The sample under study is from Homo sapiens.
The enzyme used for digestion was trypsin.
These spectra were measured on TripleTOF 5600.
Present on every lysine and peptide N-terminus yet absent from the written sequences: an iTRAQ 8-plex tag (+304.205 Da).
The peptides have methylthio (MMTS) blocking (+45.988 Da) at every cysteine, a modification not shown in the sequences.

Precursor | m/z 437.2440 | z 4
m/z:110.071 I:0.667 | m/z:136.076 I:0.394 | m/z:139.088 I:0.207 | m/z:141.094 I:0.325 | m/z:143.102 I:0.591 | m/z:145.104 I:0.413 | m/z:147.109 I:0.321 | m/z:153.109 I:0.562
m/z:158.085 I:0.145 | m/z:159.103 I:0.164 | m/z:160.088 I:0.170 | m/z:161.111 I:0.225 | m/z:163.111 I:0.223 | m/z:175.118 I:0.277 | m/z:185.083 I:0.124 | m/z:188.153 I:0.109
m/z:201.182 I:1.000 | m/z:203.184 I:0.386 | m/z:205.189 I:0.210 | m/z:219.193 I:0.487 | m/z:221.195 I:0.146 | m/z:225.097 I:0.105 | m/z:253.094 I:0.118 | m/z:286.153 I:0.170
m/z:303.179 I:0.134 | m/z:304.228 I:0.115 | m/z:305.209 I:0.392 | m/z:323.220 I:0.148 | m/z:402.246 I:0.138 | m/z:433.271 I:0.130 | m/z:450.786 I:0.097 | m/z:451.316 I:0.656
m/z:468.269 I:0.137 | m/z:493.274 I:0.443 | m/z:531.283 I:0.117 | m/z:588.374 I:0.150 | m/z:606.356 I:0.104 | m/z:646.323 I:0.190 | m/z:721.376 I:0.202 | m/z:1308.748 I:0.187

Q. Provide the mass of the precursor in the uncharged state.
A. Neutral mass: 1744.947 Da; formula: (m/z − 1.00728) × 4.

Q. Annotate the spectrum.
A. {"175.118": "y1 +R", "303.179": "y2 +Q", "402.246": "y3 +V", "531.283": "y4 +E", "646.323": "y5 +D", "468.269": "b1 +Y", "450.786": "b2^2 +K", "286.153": "y2-17", "136.076": "imm Y", "305.209": "cleaved tag"}

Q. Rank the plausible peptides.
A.
1. YKAEDEVQR (confident, 99%)

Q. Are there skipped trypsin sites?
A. 1: after K2.

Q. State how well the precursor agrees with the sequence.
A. Taking 437.2465 as the calculated m/z, the error equals -5.7 ppm.

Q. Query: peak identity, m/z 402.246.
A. The peak at m/z 402.246 is y3: the last 3 residues (VQR), charge 1+.